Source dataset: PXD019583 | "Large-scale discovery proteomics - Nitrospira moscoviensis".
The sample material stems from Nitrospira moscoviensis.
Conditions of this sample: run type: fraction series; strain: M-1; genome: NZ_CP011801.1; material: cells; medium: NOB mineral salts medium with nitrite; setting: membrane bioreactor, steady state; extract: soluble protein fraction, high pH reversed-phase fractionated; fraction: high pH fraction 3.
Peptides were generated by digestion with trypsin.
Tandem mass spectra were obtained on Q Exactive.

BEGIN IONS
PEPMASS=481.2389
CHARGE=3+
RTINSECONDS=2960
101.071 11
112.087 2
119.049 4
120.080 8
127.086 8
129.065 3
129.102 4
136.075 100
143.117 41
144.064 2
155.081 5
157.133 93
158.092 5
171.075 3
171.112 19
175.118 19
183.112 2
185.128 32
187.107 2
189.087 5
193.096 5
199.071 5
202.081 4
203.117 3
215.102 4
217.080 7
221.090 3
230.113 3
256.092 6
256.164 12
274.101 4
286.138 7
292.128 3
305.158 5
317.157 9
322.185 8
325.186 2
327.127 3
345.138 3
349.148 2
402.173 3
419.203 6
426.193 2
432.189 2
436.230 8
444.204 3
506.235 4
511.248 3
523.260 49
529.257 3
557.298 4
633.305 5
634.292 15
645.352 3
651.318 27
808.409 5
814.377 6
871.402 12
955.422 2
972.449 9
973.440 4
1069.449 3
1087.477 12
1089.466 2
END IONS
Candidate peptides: {"AIAVDTGYQSNFR": "very strong"}
Modifications: none
Elemental formula: C63H96N18O21
Theoretical neutral mass: 1440.6997 Da
Precursor error: -3.4 ppm
Share of listed intensity explained: 88%
Backbone bonds with an ion: 11 of 12
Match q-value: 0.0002
Observed mass: 1440.695 Da
Stretches of unproven order: A1-I2
Peak annotations:
- 101.071: Imm-Q
- 112.087: Imm-R-NH3
- 120.080: Imm-F
- 136.075: Imm-Y
- 143.117: AV-CO internal
- 157.133: a2
- 158.092: y1-NH3
- 171.112: AV internal
- 175.118: y1
- 185.128: b2
- 187.107: VD-CO internal
- 189.087: DT-CO internal
- 193.096: GY-CO internal
- 199.071: DT-H2O internal
- 202.081: SN internal
- 215.102: VD internal
- 217.080: DT internal
- 221.090: GY internal
- 256.092: DTG-H2O internal
- 256.164: b3
- 274.101: DTG internal
- 286.138: AVD internal
- 292.128: YQ internal
- 305.158: y2-NH3
- 317.157: y5-H2O^2+
- 322.185: y2
- 349.148: GYQ internal
- 419.203: y3-NH3
- 436.230: y3
- 506.235: y4-NH3
- 523.260: y4
- 633.305: y5-H2O
- 634.292: y5-NH3
- 651.318: y5
- 814.377: y6
- 871.402: y7
- 955.422: y8-NH3
- 972.449: y8
- 1087.477: y9